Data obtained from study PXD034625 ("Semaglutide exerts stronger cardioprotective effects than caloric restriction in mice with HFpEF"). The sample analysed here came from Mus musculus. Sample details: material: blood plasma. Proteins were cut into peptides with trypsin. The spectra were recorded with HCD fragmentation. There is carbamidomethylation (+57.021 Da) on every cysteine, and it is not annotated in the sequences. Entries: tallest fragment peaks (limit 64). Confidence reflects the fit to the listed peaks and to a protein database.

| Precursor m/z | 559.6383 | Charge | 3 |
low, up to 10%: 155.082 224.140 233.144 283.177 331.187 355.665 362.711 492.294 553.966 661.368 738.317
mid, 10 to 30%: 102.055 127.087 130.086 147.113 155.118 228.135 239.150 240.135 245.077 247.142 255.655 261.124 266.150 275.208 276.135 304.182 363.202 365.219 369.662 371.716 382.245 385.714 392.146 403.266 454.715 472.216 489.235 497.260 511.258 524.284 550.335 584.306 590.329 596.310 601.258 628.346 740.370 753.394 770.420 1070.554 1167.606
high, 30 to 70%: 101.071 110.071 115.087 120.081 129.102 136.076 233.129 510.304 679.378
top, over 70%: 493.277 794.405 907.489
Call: [Delta:H(2)C(2)]-QKVQPYLDEFQKK, very likely
Mass error: -0.2 ppm
Intensity explained: 73%
Bonds covered: 12 of 12
Neutral mass: 1675.893 Da
Marked peaks:
ion	m/z
Q immonium	101.071
E immonium	102.055
F immonium	120.081
a1	127.087
y1-18	129.102
y1-17	130.086
Y immonium	136.076
y1	147.113
b1	155.082
int. VQ	228.135
int. PY-28	233.129
int. DE	245.077
b4-17(2+)	247.142
b4(2+)	255.655
int. PY	261.124
b2-17	266.150
y2	275.208
int. FQ	276.135
b2	283.177
b5(2+)	304.182
y5-18(2+)	331.187
b3-17	365.219
b3	382.245
b6(2+)	385.714
int. DEF	392.146
y3	403.266
int. PYLD	489.235
b4-18	492.294
b4-17	493.277
b4	510.304
y4	550.335
p-17(3+)	553.966
y9(2+)	584.306
b5-17	590.329
y5-18	661.368
y5	679.378
b6-17	753.394
b6	770.420
y6	794.405
y7	907.489
y8	1070.554
y9	1167.606